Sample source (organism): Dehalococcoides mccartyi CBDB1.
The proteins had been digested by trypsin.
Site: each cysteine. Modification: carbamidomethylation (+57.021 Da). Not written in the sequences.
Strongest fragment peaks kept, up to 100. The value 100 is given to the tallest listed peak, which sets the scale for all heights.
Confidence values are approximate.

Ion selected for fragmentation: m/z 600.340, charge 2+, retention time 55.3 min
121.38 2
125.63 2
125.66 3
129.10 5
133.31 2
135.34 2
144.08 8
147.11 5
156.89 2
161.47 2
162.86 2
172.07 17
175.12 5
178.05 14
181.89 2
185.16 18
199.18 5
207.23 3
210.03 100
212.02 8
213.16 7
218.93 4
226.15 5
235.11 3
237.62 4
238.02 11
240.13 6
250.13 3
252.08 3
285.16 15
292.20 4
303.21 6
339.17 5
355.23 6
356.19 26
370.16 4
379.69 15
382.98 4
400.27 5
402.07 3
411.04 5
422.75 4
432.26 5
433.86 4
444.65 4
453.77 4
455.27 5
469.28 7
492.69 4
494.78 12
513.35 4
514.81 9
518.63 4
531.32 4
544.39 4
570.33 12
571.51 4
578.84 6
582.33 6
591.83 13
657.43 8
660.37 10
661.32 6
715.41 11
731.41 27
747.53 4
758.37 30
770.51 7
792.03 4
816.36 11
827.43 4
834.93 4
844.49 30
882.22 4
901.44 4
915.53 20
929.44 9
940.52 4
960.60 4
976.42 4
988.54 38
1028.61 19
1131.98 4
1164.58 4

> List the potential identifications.
#1 [Carbamyl]-QLALAEVEKR [0.90]

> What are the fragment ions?
- 144.08: a1
- 172.07: b1
- 175.12: y1
- 285.16: b2
- 303.21: y2
- 339.17: b3-NH3
- 356.19: b3
- 422.75: y7++
- 432.26: y3
- 469.28: b4
- 514.81: y9++
- 531.32: y4
- 591.83: parent-NH3++
- 660.37: y5
- 731.41: y6
- 844.49: y7
- 915.53: y8
- 1028.61: y9

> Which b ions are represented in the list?
b1, b2, b3 and b4.

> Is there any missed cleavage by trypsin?
Number missed: 1, directly after K9.

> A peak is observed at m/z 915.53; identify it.
m/z 915.53 is labelled y8, which refers to the last 8 residues (ALAEVEKR), charge 1+.